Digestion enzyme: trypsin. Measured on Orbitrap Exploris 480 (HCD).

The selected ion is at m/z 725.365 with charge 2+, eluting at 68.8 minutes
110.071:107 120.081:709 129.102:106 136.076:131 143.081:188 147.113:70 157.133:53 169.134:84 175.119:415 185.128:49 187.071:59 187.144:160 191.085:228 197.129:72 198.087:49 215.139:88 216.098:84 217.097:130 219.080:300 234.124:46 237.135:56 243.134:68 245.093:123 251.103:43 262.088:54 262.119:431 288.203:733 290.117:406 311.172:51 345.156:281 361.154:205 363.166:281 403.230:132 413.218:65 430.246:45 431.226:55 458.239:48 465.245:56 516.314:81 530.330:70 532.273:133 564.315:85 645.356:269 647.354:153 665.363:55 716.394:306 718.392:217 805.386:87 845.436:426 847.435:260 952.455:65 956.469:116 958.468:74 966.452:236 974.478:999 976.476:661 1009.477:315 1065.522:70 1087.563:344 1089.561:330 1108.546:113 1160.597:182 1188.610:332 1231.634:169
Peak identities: 974.478: y8 | 288.203: y2 | 120.081: immonium F | 262.119: b2 | 845.436: y7 | 175.119: y1 | 1087.563: y9 | 1188.610: y10 | 716.394: y6 | 363.166: b3 | 345.156: b3-H2O | 645.356: y5 | 187.144: internal TI-CO | 532.273: y4 | 403.230: y3 | 245.093: b2-NH3 | 956.469: y8-H2O | 215.139: internal TI | 216.098: internal NT | 197.129: internal TI-H2O | 243.134: internal IE | 157.133: internal AI-CO | 185.128: internal AI | 198.087: internal NT-H2O | 458.239: b4-H2O | 234.124: a2
Rank 1: FNTIEEAIEDIR
Reliability: 99%
Close rivals: none in contention
PTMs: none; Molecular formula: C63H100N16O23; Calculated monoisotopic mass: 1448.7147 Da; Share of listed intensity explained: 54%; Measured neutral mass: 1448.715 Da